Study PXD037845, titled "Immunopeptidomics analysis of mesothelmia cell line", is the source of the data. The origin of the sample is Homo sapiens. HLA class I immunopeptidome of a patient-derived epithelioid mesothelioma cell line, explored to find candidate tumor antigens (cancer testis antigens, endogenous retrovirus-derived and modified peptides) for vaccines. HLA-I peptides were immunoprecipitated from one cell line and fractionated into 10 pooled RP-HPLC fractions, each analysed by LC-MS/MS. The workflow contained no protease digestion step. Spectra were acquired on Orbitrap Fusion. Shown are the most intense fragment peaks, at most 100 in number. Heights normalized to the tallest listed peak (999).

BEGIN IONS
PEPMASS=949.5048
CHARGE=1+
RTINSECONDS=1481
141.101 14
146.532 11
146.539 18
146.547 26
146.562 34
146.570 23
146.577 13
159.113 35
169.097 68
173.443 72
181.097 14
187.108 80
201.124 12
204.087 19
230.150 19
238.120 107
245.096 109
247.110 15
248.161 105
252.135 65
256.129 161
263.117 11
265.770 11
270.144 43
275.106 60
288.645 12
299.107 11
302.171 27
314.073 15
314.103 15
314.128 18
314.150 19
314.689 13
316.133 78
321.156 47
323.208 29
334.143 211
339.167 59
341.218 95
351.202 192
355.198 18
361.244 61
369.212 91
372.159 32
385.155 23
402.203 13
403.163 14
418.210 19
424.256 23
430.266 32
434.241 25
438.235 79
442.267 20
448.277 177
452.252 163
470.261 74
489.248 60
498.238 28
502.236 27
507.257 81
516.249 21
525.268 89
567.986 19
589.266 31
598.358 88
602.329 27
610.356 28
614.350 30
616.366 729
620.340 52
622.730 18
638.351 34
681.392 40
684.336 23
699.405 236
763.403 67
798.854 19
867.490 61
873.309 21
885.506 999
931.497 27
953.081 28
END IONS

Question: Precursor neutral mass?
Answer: (m/z − 1.00728) × 1 = 948.498 Da.

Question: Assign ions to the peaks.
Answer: {"248.16": "y(2)", "361.24": "y(3)", "448.28": "y(4)", "616.37": "y(6)", "763.40": "y(7)", "187.11": "b(2)", "334.14": "b(3)", "502.24": "b(5)", "589.27": "b(6)", "230.15": "y(2)-H2O", "430.27": "y(4)-H2O", "598.36": "y(6)-H2O", "699.41": "y(7)-CH4SO", "270.14": "b(3)-CH4SO", "438.24": "b(5)-CH4SO", "525.27": "b(6)-CH4SO", "638.35": "b(7)-CH4SO", "684.34": "b(7)-H2O", "159.11": "a(2)", "885.51": "parent-CH4SO", "931.50": "parent-H2O", "238.12": "int PAS-H2O", "256.13": "int PAS", "302.17": "int SIT", "316.13": "int M(ox)PA", "369.21": "int PASI", "403.16": "int M(ox)PAS", "470.26": "int PASIT"}

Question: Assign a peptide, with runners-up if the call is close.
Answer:
#1 SVM(ox)PASITK, probability 0.99